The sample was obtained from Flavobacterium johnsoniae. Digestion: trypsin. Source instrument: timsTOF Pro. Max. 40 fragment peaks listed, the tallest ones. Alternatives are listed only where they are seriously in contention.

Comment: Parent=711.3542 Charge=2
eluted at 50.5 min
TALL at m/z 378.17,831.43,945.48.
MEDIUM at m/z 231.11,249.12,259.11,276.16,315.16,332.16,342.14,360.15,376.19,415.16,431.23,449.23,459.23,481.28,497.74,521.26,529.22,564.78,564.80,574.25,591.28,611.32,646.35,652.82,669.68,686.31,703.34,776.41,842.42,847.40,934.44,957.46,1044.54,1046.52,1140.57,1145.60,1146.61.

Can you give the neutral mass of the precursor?
Mass (neutral) 1420.694 Da, computed as (m/z − 1.00728) × 2.

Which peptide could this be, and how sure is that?
EFTVNGQDALATR
How sure: near certain, 99%
Lower-ranked matches: none found

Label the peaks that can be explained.
y2 +TR (276.16); y6 (646.35); y8 +GQ (831.43); y9 +N (945.48); y10 +V (1044.54); y11 +T (1145.60); b3 +EFT (378.17); b5 +VN (591.28); y11-NH3++ (564.78); b2-H2O (259.11); b3-H2O (360.15); b4-H2O (459.23); b5-NH3 (574.25); a2 (249.12); y11 M+1 (1146.61)